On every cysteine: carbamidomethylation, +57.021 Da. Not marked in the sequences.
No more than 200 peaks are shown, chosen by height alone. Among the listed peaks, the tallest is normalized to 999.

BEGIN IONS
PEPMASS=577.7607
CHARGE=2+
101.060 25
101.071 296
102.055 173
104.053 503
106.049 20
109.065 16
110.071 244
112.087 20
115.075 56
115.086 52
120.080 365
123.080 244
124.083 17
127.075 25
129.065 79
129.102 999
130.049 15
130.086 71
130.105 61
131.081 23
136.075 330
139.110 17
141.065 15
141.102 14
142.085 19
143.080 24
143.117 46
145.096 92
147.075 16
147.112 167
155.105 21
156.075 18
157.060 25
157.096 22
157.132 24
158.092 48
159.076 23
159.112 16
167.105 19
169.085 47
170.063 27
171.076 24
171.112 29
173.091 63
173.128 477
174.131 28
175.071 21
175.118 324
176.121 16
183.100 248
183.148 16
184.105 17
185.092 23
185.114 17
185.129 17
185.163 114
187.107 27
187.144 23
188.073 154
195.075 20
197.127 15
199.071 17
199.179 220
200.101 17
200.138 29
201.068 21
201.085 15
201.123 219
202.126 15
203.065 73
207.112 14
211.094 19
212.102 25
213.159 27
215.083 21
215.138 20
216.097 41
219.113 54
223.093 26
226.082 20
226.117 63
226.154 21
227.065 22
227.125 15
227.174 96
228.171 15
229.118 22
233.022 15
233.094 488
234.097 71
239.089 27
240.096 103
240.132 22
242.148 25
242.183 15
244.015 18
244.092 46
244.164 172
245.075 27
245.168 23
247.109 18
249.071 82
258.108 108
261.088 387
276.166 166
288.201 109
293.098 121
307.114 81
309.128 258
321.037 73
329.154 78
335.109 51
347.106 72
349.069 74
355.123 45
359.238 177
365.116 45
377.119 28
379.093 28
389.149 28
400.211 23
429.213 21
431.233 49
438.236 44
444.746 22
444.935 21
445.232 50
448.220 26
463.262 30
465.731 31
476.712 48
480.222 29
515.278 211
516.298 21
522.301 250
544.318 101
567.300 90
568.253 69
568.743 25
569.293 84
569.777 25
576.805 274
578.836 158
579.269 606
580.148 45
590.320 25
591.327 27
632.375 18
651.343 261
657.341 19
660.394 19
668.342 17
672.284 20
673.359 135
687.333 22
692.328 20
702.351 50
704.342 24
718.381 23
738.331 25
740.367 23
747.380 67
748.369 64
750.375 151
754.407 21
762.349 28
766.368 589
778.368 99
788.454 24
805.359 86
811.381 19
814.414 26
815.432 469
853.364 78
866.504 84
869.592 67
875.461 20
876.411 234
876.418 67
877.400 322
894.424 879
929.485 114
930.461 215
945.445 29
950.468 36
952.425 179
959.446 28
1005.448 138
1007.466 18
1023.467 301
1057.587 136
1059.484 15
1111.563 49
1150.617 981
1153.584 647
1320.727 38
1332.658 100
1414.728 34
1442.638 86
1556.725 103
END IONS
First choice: MEQDEYALR, secure, 99%
PTMs: none
Molecular formula: C48H75N13O18S
Calculated mass: 1153.5074 Da
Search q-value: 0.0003
Residues whose order the peaks leave open: none
Ions assigned: 175.118 is y1+, 288.201 is y2+, 359.238 is y3+, 522.301 is y4+, 651.343 is y5+, 766.368 is y6+, 894.424 is y7+, 1023.467 is y8+, 261.088 is b2+, 389.149 is b3+, 158.092 is y1-NH3+, 876.418 is y7-H2O+, 877.400 is y7-NH3+, 1005.448 is y8-H2O+, 233.094 is a2+, 101.071 is imm. Q, 102.055 is imm. E, 104.053 is imm. M, 112.087 is imm. R-NH3, 136.075 is imm. Y, 176.121 is y1+ M+1, 234.097 is a2+ M+1

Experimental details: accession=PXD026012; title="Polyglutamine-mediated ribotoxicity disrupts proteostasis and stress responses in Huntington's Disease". Organisms in this study: Homo sapiens and Mus musculus. Experimental condition: method: HCD, Orbitrap MS/MS peak list (MaxQuant). The digest was prepared with trypsin. Fragments with a clear isotope pattern were recalculated as singly charged ions.